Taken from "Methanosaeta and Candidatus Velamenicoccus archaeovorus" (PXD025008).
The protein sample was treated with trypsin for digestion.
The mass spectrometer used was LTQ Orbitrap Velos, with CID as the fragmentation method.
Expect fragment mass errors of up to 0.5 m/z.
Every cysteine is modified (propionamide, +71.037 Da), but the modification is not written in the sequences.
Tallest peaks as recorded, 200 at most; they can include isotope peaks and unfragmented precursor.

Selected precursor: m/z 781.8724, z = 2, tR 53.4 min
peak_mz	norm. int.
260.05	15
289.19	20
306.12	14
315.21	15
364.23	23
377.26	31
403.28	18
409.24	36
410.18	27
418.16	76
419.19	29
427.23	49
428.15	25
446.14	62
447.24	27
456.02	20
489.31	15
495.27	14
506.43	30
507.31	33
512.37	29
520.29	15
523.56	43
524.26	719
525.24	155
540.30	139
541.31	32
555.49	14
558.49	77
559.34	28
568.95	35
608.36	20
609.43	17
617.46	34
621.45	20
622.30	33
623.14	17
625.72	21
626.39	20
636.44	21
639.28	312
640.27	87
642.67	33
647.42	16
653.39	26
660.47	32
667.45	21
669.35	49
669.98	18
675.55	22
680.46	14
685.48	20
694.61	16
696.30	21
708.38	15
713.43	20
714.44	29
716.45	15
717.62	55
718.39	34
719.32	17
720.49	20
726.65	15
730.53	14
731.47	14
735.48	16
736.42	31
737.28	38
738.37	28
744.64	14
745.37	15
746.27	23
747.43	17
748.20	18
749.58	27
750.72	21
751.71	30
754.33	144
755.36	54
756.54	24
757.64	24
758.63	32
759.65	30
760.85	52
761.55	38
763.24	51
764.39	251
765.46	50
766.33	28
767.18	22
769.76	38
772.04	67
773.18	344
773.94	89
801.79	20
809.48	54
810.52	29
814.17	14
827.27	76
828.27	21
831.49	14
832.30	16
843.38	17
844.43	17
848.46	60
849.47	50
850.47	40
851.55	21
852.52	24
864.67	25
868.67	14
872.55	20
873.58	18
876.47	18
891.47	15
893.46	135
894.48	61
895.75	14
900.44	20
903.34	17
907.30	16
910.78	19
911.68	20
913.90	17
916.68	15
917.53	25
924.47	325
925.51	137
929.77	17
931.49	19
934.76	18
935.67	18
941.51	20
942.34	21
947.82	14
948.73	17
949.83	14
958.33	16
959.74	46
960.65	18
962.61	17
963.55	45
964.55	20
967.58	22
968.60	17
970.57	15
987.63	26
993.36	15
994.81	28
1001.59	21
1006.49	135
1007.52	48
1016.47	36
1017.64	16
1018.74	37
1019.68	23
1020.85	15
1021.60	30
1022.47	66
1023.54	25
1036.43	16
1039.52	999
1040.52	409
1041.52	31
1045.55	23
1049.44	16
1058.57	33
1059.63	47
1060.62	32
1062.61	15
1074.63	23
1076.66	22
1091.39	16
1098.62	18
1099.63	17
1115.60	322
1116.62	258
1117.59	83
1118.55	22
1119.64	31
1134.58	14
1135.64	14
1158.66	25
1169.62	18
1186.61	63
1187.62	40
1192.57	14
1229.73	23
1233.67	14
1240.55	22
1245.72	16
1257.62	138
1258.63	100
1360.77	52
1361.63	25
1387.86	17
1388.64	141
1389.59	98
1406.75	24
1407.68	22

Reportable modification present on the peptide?
Yep: cyclisation to pyroglutamate on the N-terminus.

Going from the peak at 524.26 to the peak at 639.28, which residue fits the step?
A difference of 115.02 is observed; it matches aspartate (D), residue mass 115.03.

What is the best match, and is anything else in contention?
1. [Gln->pyro-Glu]-QNSNLLRDDFAMR | 99%

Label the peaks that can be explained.
377.26: y3 | 524.26: y4 | 639.28: y5 | 754.33: y6 | 427.23: b4 | 540.30: b5 | 653.39: b6 | 809.48: b7 | 924.47: b8 | 1039.52: b9 | 1186.61: b10 | 1257.62: b11 | 1388.64: b12 | 289.19: y2-NH3 | 622.30: y5-NH3 | 737.28: y6-NH3 | 893.46: y7-NH3 | 1006.49: y8-NH3 | 409.24: b4-H2O | 1022.47: b9-NH3 | 1240.55: b11-NH3 | 773.18: prec-H2O++ | 525.24: y4 iso1 | 541.31: b5 iso1 | 623.14: y5-NH3 iso1 | 640.27: y5 iso1 | 755.36: y6 iso1 | 810.52: b7 iso1 | 894.48: y7-NH3 iso1 | 925.51: b8 iso1 | 1007.52: y8-NH3 iso1 | 1040.52: b9 iso1 | 1187.62: b10 iso1 | 1258.63: b11 iso1 | 1389.59: b12 iso1

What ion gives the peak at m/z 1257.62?
mz=1257.62; ion=b11; description=the first 11 residues (QNSNLLRDDFA), charge 1+

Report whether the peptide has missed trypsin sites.
It contains 1, located after R7.

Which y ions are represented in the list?
y3, y4, y5 and y6.